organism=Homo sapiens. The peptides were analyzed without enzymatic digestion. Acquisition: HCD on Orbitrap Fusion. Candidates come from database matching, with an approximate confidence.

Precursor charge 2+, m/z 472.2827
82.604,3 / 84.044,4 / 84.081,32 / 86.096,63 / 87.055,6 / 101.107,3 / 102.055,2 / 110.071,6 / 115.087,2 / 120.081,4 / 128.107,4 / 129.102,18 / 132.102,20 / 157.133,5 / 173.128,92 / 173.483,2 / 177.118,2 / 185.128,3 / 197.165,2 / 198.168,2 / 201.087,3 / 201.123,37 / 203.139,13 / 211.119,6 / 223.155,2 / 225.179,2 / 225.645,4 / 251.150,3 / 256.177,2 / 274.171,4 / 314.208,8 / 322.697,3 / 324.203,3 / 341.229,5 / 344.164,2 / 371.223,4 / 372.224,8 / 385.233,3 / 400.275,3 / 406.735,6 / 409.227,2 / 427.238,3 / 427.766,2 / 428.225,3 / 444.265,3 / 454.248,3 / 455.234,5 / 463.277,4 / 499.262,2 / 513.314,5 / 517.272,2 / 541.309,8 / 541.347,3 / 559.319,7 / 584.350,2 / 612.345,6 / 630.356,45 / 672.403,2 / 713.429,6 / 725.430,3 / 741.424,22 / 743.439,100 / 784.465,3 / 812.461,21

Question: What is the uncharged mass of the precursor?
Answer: 942.551 Da [(m/z − 1.00728) × 2].

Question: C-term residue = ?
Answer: L/I (leucine or isoleucine).

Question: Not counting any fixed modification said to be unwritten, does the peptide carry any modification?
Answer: None.

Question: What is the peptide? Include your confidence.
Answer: SLLARAEAL (confident)

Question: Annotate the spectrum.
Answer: E-H2O immonium 84.044 | L/I immonium 86.096 | E immonium 102.055 | y1 132.102 | a2 173.128 | y2-H2O 185.128 | internal AE 201.087 | b2 201.123 | y2 203.139 | b3 314.208 | internal LAR 341.229 | y7^2 372.224 | b8^2 406.735 | internal ARAE 428.225 | p-H2O^2 463.277 | y5-H2O 541.309 | b5 541.347 | y5 559.319 | y6-H2O 612.345 | y6 630.356 | a7 713.429 | y7-H2O 725.430 | b7 741.424 | y7 743.439 | a8 784.465 | b8 812.461

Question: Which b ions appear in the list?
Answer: b2, b3, b5, b7 and b8.

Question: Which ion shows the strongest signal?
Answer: That's y7 at m/z 743.439, in other words the last 7 residues (LARAEAL), charge 1+.